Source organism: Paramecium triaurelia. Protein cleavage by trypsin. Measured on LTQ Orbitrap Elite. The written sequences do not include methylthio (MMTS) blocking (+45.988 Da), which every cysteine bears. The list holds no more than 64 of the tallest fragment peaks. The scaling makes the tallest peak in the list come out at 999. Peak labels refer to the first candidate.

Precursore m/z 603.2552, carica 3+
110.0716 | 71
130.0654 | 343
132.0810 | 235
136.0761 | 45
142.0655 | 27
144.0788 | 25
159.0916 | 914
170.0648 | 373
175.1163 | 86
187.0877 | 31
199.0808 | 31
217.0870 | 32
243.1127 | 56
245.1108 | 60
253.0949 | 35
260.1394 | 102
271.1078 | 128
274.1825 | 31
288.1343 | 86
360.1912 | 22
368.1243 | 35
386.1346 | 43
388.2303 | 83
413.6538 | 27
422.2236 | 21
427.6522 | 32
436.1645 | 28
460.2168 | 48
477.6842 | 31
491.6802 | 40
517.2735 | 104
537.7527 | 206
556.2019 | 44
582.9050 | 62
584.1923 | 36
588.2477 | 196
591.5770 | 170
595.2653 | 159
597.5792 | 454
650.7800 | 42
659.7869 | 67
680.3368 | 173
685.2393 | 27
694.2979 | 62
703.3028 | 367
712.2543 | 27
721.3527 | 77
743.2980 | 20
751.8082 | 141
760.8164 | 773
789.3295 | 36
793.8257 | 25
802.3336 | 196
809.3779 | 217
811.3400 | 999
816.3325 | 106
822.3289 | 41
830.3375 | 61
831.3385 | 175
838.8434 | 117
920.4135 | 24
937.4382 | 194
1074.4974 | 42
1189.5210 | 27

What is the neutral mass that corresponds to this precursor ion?
Multiplying (m/z − 1.00728) by 3 gives a neutral mass of 1806.744 Da.

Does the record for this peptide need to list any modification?
No modification to report.

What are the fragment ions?
immonium H = 110.0716 | immonium Y = 136.0761 | immonium W = 159.0916 | y1 = 175.1163 | int(DH) = 253.0949 | a2 = 260.1394 | b2 = 288.1343 | y3 = 388.2303 | b7^2 = 436.1645 | y7-18^2 = 460.2168 | b8-17^2 = 491.6802 | y4 = 517.2735 | y8^2 = 537.7527 | b9-17^2 = 556.2019 | y9^2 = 595.2653 | precursor-17^3 = 597.5792 | y10-18^2 = 650.7800 | y10^2 = 659.7869 | y5 = 680.3368 | y11-18^2 = 694.2979 | y11^2 = 703.3028 | y12-18^2 = 751.8082 | y12^2 = 760.8164 | y13-18^2 = 802.3336 | y6 = 809.3779 | y13^2 = 811.3400 | y7-17 = 920.4135 | y7 = 937.4382 | y8 = 1074.4974 | y9 = 1189.5210

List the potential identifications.
WTDSEDHQEYENVR (almost certain, 99%)